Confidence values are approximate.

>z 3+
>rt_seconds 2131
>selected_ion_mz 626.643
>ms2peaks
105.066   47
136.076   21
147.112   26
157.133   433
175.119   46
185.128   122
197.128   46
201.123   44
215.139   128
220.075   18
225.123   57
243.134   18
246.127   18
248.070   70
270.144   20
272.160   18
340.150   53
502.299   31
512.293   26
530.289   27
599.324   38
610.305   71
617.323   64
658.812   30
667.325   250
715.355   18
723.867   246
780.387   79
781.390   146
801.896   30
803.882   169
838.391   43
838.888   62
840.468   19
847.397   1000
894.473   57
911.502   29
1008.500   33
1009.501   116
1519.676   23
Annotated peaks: 175.12 y1 | 530.29 y9(2+) | 610.31 y10(2+) | 667.33 y11(2+) | 723.87 y12(2+) | 803.88 y13(2+) | 847.40 y14(2+) | 185.13 b2 | 272.16 b3 | 512.29 y4-NH3 | 599.32 y5-NH3 | 840.47 y7-NH3 | 911.50 y8-NH3 | 658.81 y11-NH3(2+) | 715.36 y12-NH3(2+) | 838.39 y14-H2O(2+) | 838.89 y14-NH3(2+) | 157.13 a2 | 201.12 IS internal | 220.08 SC[Carbamidomethyl]-CO internal | 248.07 SC[Carbamidomethyl] internal
Peptide call: AISC[Carbamidomethyl]LNC[Carbamidomethyl]MAQLSPTRR
Probability correct: 0.90
Not ruled out: nothing close
Explained intensity: 73%; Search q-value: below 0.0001; Protein match: Wolframin (WFS1, O76024); Location: 844-859; Species: Homo sapiens

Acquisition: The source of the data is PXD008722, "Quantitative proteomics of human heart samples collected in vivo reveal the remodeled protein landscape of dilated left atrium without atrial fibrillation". Species: Homo sapiens. Deep label-free proteomics of cardiac biopsies taken during mitral valve surgery from patients with mitral valve regurgitation and dilated left atrium but no atrial fibrillation, comparing right atrium, left atrium and left ventricle. These runs cover only right atrial biopsies from three individuals, each pre-fractionated into 12 high-pH fractions. Recorded for this sample: material: right atrium biopsy; clinical group: mitral valve regurgitation; fraction: 6. Enzyme used for proteolysis: trypsin. Spectra were recorded on Q Exactive using HCD fragmentation.